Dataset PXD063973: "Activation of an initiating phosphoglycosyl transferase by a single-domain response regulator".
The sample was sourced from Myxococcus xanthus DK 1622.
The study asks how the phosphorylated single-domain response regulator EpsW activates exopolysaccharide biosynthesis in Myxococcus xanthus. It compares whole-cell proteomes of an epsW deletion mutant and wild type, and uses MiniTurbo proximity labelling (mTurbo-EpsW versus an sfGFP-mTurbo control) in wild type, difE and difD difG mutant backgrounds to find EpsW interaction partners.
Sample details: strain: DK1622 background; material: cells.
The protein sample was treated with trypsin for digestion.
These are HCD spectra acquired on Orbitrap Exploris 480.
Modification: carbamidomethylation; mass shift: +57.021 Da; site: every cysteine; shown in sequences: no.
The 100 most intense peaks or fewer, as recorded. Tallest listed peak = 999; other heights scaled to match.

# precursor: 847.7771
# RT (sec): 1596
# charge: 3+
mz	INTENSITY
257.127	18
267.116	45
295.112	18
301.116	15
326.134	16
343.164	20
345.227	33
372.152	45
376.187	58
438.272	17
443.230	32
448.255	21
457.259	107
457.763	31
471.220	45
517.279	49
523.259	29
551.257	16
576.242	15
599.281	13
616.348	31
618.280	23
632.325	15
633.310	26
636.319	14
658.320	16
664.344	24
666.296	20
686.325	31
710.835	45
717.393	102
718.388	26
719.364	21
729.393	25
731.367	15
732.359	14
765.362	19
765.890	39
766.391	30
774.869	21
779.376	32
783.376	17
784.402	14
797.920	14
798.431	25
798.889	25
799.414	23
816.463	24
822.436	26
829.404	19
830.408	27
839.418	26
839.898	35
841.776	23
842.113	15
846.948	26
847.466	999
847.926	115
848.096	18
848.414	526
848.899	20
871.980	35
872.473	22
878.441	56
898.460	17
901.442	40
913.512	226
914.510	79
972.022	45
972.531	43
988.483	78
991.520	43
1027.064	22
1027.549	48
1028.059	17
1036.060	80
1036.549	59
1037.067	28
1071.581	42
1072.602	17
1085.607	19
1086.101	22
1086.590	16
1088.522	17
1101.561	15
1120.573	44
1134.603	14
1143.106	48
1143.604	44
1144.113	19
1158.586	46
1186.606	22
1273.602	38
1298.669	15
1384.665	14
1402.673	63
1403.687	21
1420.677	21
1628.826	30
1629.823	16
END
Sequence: GAQDVQSIVLKSEDGTPVTVGDVAR (prob. 0.99)
PTMs: none
Chemical formula: C107H181N31O40
Calculated mass: 2540.3082 Da
Backbone bonds with an ion: 18 of 24
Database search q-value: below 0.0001
Protein match: Heavy metal efflux pump, CzcA family (MXAN_7437, Q1CVN1)
Residues: 235-259
Taxon: Myxococcus xanthus
Precursor neutral mass: 2540.309 Da
Order not shown by the fragments: G1-Q3, G15-T16, G21-D22, V23-R25
Peak labels: b3 = 257.127; internal QDV = 343.164; y3 = 345.227; b4 = 372.152; y4-NH3 = 443.230; y9-H2O++ = 448.255; y9++ = 457.259; y9++ isotope = 457.763; b5 = 471.220; y5 = 517.279; b6 = 599.281; y6 = 616.348; y13++ = 658.320; b7 = 686.325; y7 = 717.393; y15++ = 765.890; y15++ isotope = 766.391; y8-H2O = 798.431; y8 = 816.463; y16++ = 822.436; parent-H2O+++ = 841.776; parent-H2O+++ isotope = 842.113; y17++ = 871.980; b9 = 898.460; y9 = 913.512; y9 isotope = 914.510; y19++ = 972.022; y19++ isotope = 972.531; y20-H2O++ = 1027.064; y20-NH3++ = 1027.549; y20-NH3++ isotope = 1028.059; y20++ = 1036.060; y11 = 1071.581; y21++ = 1085.607; y21++ isotope = 1086.101; y22-NH3++ = 1134.603; y22++ = 1143.106; y22++ isotope = 1143.604; y22++ 2nd isotope = 1144.113; y12 = 1186.606; y14-H2O = 1384.665; y14 = 1402.673; y14 isotope = 1403.687; b16 = 1628.826; b16 isotope = 1629.823